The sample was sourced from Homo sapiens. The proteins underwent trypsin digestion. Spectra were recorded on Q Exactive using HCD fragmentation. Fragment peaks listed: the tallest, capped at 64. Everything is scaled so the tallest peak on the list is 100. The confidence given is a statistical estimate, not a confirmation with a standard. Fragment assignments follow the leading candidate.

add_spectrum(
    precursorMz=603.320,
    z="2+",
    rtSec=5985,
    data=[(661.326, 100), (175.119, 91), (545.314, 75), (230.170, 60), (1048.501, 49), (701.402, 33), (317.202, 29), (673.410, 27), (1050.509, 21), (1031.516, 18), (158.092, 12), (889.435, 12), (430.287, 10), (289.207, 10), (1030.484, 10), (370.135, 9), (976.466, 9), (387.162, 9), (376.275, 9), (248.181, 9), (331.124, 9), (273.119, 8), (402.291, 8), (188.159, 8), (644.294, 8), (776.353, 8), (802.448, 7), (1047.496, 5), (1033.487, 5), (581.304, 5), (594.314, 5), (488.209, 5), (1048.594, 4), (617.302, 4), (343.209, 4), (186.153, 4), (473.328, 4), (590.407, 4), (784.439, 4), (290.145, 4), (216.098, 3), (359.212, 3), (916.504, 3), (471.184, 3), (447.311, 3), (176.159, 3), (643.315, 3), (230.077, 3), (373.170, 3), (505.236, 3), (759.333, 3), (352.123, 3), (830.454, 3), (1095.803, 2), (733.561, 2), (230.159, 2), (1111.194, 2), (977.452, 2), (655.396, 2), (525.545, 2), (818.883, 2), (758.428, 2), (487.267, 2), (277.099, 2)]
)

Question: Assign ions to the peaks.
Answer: {"y1": 175.119, "y2": 290.145, "y4": 505.236, "y6": 661.326, "y7": 776.353, "y8": 889.435, "b1": 317.202, "b2": 430.287, "b3": 545.314, "b5": 701.402, "b6": 802.448, "b8": 1031.516, "y1-NH3": 158.092, "y2-NH3": 273.119, "y3-NH3": 387.162, "y4-NH3": 488.209, "y6-H2O": 643.315, "y6-NH3": 644.294, "y7-NH3": 759.333, "b6-H2O": 784.439, "a1": 289.207, "a2": 402.291, "a5": 673.410, "precursor-H2O²⁺": 594.314, "int(TN)": 216.098, "int(ND)": 230.077, "int(TND)": 331.124, "int(DGVT)": 373.170, "whole tag": 230.170}

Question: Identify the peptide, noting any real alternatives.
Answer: [+229.1629]-SLDGVTNDR
Certainty: 99%

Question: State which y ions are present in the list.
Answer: y1, y2, y4, y6, y7 and y8.